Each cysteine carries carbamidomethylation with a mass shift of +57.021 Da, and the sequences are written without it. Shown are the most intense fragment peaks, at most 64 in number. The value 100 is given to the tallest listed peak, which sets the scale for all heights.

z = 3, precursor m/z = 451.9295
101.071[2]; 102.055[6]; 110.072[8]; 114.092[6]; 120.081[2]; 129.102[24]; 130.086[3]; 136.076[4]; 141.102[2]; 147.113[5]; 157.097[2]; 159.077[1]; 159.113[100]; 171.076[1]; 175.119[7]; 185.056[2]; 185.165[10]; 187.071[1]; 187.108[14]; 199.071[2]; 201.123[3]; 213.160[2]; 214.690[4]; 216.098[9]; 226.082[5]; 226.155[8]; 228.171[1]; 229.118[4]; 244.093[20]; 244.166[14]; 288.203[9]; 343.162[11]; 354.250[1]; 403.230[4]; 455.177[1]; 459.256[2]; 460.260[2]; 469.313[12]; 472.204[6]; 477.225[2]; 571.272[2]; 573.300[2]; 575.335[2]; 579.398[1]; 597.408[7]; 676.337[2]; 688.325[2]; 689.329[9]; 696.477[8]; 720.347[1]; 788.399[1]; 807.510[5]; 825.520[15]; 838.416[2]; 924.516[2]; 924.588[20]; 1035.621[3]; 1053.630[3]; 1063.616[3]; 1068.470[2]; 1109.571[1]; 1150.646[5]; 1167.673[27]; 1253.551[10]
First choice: SVNEVEVKPKPK
Conf.: 0.99
Monoisotopic mass: 1352.7664 Da
Precursor mass error: +0.2 ppm
Share of listed intensity explained: 74%
Backbone bonds with an ion: 9 of 11
Precursor neutral mass: 1352.767 Da
Residues the ladder does not order: S1-V2, P9-K10
Peak labels: 147.113 is y1, 244.166 is y2, 469.313 is y4, 597.408 is y5, 696.477 is y6, 825.520 is y7, 924.588 is y8, 1053.630 is y9, 1167.673 is y10, 187.108 is b2, 129.102 is y1-H2O, 130.086 is y1-NH3, 226.155 is y2-H2O, 354.250 is y3-H2O, 807.510 is y7-H2O, 1035.621 is y9-H2O, 1150.646 is y10-NH3, 575.335 is y10-H2O++, 159.113 is a2, 201.123 is internal EV-CO, 216.098 is internal NE-CO, 226.082 is internal NE-H2O, 228.171 is internal VK, 229.118 is internal EV, 244.093 is internal NE, 343.162 is internal VNE, 472.204 is internal NEVE, 102.055 is imm(E)

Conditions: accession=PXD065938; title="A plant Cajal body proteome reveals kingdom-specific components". The sample material stems from Nicotiana benthamiana. Recorded for this sample: material: leaf; extract: streptavidin-enriched biotinylated proteins; treatment: biotin labelling; method: Q Exactive HF, top7; pooled peak list. Proteins were digested with trypsin. The software merged each recognised isotope cluster into one peak at charge 1.